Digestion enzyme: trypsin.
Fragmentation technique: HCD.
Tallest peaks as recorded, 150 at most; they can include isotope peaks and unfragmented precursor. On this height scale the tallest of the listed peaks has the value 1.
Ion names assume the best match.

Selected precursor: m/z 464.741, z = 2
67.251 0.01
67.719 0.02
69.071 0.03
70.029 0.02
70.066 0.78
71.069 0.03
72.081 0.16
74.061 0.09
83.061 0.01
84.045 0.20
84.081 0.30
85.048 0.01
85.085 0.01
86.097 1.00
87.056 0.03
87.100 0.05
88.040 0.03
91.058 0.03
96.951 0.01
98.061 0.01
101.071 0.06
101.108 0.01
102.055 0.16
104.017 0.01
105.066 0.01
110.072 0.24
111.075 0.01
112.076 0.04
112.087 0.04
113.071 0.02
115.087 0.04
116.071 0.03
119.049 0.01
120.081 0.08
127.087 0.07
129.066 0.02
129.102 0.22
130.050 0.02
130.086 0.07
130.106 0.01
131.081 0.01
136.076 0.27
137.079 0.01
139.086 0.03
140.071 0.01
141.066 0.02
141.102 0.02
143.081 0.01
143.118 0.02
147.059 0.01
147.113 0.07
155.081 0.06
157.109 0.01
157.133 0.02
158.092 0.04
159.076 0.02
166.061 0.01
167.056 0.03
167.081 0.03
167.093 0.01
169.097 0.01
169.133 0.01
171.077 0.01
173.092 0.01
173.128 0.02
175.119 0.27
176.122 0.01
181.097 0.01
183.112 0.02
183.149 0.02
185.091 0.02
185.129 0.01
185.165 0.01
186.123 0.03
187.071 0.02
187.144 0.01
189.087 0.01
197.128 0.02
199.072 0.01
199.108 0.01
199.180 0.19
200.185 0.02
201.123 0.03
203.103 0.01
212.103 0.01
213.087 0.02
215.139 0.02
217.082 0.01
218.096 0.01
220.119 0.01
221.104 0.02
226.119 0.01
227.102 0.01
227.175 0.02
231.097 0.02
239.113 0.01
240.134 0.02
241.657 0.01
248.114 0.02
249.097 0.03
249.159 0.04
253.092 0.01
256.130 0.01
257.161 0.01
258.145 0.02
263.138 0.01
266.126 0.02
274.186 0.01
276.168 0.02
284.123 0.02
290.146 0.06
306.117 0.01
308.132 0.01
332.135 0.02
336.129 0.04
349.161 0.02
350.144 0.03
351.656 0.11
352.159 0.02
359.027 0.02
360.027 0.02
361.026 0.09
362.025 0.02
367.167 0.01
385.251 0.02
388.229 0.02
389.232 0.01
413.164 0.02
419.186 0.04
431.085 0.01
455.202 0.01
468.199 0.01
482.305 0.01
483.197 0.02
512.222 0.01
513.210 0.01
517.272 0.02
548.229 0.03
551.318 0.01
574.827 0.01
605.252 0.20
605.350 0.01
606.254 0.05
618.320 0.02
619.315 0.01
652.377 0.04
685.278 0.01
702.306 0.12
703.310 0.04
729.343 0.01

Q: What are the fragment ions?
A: 175.119 y1; 290.146 y2; 419.186 y3; 548.229 y4; 605.252 y5; 702.306 y6; 351.656 y6^2+; 227.175 b2; 157.109 y1-H2O; 158.092 y1-NH3; 685.278 y6-NH3; 199.180 a2; 127.087 internal PG-CO; 155.081 internal PG; 159.076 internal GE-CO; 187.071 internal GE; 284.123 internal PGE; 413.164 internal PGEE; 70.066 imm(P); 84.045 imm(E-H2O); 86.097 imm(L/I); 88.040 imm(D); 102.055 imm(E); 112.087 imm(R-NH3); 71.069 imm(P) iso1; 85.048 imm(E-H2O) iso1; 87.100 imm(L/I) iso1; 176.122 y1 iso1; 200.185 a2 iso1; 352.159 y6^2+ iso1; 606.254 y5 iso1; 703.310 y6 iso1

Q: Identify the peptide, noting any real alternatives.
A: LIPGEEDR
Reliability: high